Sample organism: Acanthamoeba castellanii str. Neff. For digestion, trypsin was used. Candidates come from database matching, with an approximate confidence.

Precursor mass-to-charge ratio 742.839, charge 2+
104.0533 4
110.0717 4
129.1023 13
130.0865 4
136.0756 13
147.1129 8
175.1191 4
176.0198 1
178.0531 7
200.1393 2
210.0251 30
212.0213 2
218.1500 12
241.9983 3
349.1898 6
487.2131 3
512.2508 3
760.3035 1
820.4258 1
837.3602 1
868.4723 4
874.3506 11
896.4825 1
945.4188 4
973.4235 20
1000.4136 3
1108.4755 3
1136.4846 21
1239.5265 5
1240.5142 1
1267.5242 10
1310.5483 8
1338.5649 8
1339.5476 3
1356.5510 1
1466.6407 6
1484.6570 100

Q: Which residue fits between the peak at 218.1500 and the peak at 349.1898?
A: A gap of 131.0398 fits methionine (M), residue mass 131.0405.

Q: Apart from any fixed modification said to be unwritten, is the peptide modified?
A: Yes, specifically acetylation on the N-terminus.

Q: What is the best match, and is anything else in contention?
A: (+42.01)-SSEREENVYMAK [firm, 99%]

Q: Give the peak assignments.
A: 147.1129 (y1) | 218.1500 (y2) | 349.1898 (y3) | 512.2508 (y4) | 760.3035 (b6) | 874.3506 (b7) | 973.4235 (b8) | 487.2131 (b8++) | 1136.4846 (b9) | 1267.5242 (b10) | 1338.5649 (b11) | 129.1023 (y1-H2O) | 130.0865 (y1-NH3) | 200.1393 (y2-H2O) | 1239.5265 (a10) | 1484.6570 (precursor) | 104.0533 (imm M) | 136.0756 (imm Y)

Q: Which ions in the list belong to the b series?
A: b6, b7, b8, b9, b10 and b11.

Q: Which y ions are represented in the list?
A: y1, y2, y3 and y4.

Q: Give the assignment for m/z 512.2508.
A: Ion y4 is the peak at m/z 512.2508: the last 4 residues (YMAK), charge 1+.